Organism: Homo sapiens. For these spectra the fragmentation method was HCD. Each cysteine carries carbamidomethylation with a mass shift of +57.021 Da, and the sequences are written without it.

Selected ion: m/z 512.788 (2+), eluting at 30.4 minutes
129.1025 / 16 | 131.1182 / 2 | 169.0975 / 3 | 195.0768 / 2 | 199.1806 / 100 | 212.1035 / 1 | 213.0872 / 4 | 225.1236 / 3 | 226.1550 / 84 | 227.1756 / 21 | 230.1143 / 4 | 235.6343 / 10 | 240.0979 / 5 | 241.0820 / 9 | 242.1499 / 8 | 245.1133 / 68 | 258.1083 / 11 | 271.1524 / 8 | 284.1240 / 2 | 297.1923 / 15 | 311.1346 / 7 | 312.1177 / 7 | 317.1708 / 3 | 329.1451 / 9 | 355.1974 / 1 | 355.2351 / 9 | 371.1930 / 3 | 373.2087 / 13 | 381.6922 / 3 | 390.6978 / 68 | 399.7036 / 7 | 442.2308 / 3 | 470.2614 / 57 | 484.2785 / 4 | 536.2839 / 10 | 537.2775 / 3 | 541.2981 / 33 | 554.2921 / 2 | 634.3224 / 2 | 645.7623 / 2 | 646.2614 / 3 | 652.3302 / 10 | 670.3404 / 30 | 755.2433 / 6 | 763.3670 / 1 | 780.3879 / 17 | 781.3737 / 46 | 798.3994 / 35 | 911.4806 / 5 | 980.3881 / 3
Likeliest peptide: LIQEAPKPE
Posterior probability: 99%
Other candidates: none close
Molecular formula: C46H77N11O15 | Bonds covered: 7 of 8 | Protein match: C4b-binding protein beta chain (C4BPB, P20851) | Protein's organism: Homo sapiens | Residues the ladder does not order: P8-E9
Ion assignments: y(2) +PE at 245.1133; y(3) +K at 373.2087; y(4) +P at 470.2614; y(4)(2+) at 235.6343; y(5) +A at 541.2981; y(5)(2+) at 271.1524; y(6) +E at 670.3404; y(7) +Q at 798.3994; y(7)(2+) at 399.7036; y(8) +I at 911.4806; b(2) +LI at 227.1756; b(3) +Q at 355.2351; b(4) +E at 484.2785; y(3)-H2O at 355.1974; y(6)-H2O at 652.3302; y(7)-H2O at 780.3879; y(7)-NH3 at 781.3737; y(7)-H2O(2+) at 390.6978; a(2) at 199.1806; internal-AP at 169.0975; internal-PK at 226.1550; internal-QE-CO at 230.1143; internal-QE-H2O at 240.0979; internal-IQ at 242.1499; internal-QE at 258.1083; internal-APK at 297.1923; internal-QEA-H2O at 311.1346; internal-QEA at 329.1451; internal-IQE at 371.1930; internal-IQEA at 442.2308